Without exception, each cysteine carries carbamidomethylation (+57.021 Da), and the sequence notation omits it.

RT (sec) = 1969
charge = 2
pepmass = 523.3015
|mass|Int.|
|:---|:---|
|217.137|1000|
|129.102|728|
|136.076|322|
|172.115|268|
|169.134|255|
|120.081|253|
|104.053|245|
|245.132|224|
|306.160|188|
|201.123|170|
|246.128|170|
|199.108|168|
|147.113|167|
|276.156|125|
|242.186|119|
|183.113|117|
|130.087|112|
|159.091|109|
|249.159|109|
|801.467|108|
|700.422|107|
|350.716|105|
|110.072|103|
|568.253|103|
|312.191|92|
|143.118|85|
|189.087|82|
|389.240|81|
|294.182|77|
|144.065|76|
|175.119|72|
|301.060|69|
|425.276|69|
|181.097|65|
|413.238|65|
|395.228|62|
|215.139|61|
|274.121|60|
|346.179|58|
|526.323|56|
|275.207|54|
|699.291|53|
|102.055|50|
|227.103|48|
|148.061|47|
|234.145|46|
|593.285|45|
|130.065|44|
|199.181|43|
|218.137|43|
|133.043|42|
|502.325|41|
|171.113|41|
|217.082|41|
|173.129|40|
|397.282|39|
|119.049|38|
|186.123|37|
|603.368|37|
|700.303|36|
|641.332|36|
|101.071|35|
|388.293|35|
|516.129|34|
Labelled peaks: y1 = 148.06 | y2 = 276.16 | y3 = 389.24 | y4 = 502.33 | y5 = 603.37 | y6 = 700.42 | y6^2 = 350.72 | y7 = 801.47 | b2 = 245.13 | b3 = 346.18 | a2 = 217.14 | internal-ITP-H2O = 294.18 | internal-ITP = 312.19 | internal-ITPT = 413.24 | internal-PTIL = 425.28 | Imm-E = 102.06 | Imm-M = 104.05
Peptide: MITPTILKE
Chance of being right: 99%
Formula: C47H84N10O14S; Calculated monoisotopic mass: 1044.5889 Da; Precursor mass error: -0.5 ppm; Bonds covered: 7 of 8; Source protein: Guanidinoacetate N-methyltransferase (gamt, A0A1S3MNT5); Position in protein: 226-234

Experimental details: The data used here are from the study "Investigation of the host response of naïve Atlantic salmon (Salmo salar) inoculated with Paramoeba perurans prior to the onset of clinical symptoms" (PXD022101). The origin of the sample is Salmo salar. The sample: material: blood serum. Protease used: trypsin. MS/MS on Q Exactive, fragmentation by HCD.